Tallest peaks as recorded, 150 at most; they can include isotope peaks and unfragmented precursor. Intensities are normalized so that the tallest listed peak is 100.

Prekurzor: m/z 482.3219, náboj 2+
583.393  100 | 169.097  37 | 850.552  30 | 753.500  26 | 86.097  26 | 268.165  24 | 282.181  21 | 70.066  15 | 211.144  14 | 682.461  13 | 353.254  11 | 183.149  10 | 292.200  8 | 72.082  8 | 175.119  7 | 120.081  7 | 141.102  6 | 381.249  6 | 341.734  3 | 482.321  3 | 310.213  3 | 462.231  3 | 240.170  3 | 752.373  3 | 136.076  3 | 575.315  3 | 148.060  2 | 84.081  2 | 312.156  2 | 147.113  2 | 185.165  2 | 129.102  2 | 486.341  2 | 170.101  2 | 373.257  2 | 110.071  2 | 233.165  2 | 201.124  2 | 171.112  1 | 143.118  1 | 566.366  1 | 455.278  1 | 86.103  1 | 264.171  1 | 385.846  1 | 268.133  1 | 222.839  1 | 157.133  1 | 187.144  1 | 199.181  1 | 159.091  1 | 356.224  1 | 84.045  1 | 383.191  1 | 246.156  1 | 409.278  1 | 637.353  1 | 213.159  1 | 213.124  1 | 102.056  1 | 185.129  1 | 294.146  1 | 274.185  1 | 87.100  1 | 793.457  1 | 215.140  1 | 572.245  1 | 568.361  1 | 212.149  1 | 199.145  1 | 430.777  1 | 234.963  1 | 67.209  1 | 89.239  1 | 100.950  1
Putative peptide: LPAVPIVVR
Match probability: 0.99
Other possibilities: none close
PTMs: none; Formula: C46H82N12O10; Calculated mass: 962.6277 Da; From protein: Large ribosomal subunit protein uL15 (SMACR_02651, A0A8S9A377); Residues: 118-126; Species: Sordaria macrospora; Observed mass: 962.629 Da; Order not shown by the fragments: none
Peak identities: 70.066 = immonium P, 72.082 = immonium V, 86.097 = immonium L/I, 87.100 = immonium L/I 13C, 141.102 = int PA-CO, 143.118 = int AV-CO, 169.097 = int PA, 170.101 = int PA 13C, 171.112 = int AV, 175.119 = y1, 183.149 = a2, 185.165 = int IV-CO, 199.145 = int VV, 211.144 = b2, 212.149 = b2 13C, 213.159 = int IV, 264.171 = b3-H2O, 268.165 = int PAV, 274.185 = y2, 282.181 = b3, 292.200 = y5++, 310.213 = int VPI, 341.734 = y6++, 353.254 = a4, 373.257 = y3, 381.249 = b4, 482.321 = precursor++, 486.341 = y4, 566.366 = y5-NH3, 583.393 = y5, 682.461 = y6, 753.500 = y7, 850.552 = y8

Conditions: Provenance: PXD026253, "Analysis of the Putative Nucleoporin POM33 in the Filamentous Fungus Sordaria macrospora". The sample was prepared from Sordaria macrospora. Digested with trypsin. Instrument = Q Exactive HF. Multiply charged fragments may be listed at their singly charged m/z, since the data were charge-deconvoluted.